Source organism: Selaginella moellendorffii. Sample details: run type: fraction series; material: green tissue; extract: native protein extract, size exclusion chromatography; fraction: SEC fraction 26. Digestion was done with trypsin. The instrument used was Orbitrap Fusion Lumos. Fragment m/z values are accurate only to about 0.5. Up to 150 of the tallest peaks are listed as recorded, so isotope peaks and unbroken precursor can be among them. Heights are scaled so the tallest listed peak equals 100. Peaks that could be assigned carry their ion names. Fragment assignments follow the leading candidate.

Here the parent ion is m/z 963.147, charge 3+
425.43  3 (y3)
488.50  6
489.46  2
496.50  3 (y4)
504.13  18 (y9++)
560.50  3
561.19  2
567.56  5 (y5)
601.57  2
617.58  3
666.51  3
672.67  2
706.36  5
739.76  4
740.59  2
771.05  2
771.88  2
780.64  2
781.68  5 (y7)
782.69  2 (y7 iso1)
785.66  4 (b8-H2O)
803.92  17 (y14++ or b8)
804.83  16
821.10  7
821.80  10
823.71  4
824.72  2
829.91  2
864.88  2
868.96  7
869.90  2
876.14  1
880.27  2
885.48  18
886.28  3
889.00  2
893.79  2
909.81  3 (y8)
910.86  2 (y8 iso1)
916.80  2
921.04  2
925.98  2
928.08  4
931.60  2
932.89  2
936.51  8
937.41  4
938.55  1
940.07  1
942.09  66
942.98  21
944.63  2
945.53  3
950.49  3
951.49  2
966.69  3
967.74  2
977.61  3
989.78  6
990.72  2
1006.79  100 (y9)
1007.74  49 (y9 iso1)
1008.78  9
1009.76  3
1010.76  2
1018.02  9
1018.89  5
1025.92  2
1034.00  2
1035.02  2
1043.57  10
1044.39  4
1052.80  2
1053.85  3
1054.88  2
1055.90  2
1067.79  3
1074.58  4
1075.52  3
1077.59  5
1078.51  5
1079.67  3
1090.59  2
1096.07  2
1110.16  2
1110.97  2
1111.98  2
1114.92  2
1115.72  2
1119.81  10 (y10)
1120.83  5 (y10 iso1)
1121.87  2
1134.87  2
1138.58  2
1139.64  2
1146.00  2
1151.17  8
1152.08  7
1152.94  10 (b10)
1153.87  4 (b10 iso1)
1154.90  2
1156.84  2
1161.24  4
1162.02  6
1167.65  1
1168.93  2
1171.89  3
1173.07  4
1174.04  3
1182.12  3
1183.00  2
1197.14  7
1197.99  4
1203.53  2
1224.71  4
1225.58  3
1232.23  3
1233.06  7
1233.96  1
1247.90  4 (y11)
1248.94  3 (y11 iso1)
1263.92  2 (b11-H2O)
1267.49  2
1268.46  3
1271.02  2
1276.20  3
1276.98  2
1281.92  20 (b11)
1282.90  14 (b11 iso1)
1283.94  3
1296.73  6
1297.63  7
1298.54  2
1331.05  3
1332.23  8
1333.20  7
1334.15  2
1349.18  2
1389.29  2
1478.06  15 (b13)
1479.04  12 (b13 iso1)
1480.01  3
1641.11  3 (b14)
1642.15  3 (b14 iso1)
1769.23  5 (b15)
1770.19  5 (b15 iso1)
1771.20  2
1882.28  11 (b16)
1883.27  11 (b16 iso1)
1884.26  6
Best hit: IGISLDGFWYEPVYQIPQDVAASYR
Confidence: 99%
PTMs: none | Elemental formula: C136H195N31O39 | Backbone bonds with an ion: 11 of 24 | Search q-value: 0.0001 | Source protein: beta-glucosidase (SELMODRAFT_151109, D8RYS2) | Position in protein: 249-273 | Species: Selaginella moellendorffii | Stretches of unproven order: I1-Y10, P12-V13, D19-V20, S23-R25